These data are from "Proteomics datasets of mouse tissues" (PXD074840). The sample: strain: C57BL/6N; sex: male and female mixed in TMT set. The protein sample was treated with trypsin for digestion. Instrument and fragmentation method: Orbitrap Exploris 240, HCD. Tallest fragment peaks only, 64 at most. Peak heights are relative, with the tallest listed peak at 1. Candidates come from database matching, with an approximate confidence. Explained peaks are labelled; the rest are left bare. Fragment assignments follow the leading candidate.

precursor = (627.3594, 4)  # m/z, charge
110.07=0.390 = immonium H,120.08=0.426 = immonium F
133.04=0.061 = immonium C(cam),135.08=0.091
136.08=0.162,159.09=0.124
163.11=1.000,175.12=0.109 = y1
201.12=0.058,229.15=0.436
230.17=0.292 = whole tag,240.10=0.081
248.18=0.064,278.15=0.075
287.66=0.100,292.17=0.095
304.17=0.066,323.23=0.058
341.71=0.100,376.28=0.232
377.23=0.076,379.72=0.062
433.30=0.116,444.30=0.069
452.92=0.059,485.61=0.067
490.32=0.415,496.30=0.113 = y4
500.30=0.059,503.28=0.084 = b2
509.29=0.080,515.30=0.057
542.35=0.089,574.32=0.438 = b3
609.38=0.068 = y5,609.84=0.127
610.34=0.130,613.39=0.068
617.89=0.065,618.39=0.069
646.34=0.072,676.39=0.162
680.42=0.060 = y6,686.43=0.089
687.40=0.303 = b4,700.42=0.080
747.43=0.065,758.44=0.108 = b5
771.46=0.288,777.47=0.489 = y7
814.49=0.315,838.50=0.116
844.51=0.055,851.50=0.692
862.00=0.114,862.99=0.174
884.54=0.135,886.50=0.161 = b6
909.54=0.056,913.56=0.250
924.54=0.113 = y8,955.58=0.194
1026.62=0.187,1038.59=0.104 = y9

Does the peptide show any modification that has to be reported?
Yes, this peptide carries a TMT 6/10/11-plex tag on the N-terminus and carbamidomethylation on C1.

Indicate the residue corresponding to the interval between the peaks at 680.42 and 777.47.
The match is proline (P): gap 97.05, residue mass 97.05.

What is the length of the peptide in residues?
The peptide is 20 residues long.

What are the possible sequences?
[TMT6plex]-C[Carbamidomethyl]IALAQLLVEQNFPAIAIHR [near certain, 99%]

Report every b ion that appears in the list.
b2, b3, b4, b5 and b6.

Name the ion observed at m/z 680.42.
That peak, m/z 680.42, is y6: the last 6 residues (AIAIHR), charge 1+.

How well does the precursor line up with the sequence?
From the calculated m/z, 627.3596, an error of -0.3 ppm follows.

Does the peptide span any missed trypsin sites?
The peptide contains none.